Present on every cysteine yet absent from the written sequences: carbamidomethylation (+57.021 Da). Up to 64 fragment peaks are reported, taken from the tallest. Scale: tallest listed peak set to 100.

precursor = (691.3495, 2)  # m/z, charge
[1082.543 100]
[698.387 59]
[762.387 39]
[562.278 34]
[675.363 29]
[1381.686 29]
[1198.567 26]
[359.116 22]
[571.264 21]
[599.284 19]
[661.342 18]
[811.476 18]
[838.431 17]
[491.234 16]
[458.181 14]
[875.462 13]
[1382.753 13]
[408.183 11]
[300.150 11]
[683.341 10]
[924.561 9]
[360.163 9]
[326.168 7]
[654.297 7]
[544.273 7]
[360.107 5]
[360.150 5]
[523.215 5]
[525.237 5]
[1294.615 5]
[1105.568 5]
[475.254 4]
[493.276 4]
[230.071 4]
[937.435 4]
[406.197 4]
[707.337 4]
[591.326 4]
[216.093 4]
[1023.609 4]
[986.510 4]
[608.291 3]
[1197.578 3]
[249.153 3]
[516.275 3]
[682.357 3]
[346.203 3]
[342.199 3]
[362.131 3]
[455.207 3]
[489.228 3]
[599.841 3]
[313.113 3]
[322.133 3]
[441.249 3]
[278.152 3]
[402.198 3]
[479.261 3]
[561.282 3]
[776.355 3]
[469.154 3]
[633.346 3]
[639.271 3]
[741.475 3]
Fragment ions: 491.234 = y4; 661.342 = y6 +GI; 762.387 = y7 +T; 875.462 = y8 +L; 1105.568 = y10 +ET; 406.197 = b3 +LYE; 544.273 = y10-H2O^2; 489.228 = b4-H2O; 682.357 = prec-H2O^2
Peptide: LYETLTGIQMGR, near certain
Modified residues: none
Chemical formula: C60H100N16O19S
Calculated monoisotopic mass: 1380.7071 Da
Share of listed intensity explained: 16%
Backbone bonds with an ion: 6 of 11
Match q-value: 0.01
Observed mass: 1380.684 Da
Residues the ladder does not order: L1-Y2, G7-I8, Q9-R12

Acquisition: The sample was digested using trypsin.